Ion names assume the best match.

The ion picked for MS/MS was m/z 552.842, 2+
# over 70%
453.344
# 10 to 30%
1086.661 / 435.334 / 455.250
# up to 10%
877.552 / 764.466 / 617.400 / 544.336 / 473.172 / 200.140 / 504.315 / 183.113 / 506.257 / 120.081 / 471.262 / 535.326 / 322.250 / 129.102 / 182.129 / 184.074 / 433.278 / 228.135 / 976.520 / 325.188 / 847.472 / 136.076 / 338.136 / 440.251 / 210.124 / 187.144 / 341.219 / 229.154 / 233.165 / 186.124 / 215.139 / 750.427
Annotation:
y4	433.278
y5 +A	504.315
y6 +L	617.400
y7 +F	764.466
y8 +L	877.552
b2 +QV	228.135
b3 +L	341.219
y1-H2O	129.102
b2-H2O	210.124
b4-NH3	471.262
a2	200.140
Imm-F	120.081
Best candidate: QVLFLAGKTK
Estimated probability: 99%
Could also be: none in contention
Mods: none
Theoretical neutral mass: 1103.6703 Da
Intensity explained: 17%
Protein match: E3 ubiquitin-protein ligase UBR2 (UBR2, Q8IWV8)
Protein's organism: Homo sapiens
Residues the ladder does not order: Q1-V2, G7-K10

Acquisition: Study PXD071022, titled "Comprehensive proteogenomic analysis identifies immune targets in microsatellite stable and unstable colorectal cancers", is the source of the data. The specimen is from Homo sapiens. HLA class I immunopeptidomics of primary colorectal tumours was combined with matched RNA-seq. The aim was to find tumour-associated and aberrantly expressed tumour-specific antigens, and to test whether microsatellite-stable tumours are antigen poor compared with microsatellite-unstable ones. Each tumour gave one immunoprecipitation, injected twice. Conditions of this sample: material: primary tumor tissue (colon); clinical group: colorectal adenocarcinoma; extract: HLA class I peptides (W6/32 immunoprecipitation). The samples were not digested with a protease. Tandem mass spectra were obtained on Orbitrap Ascend.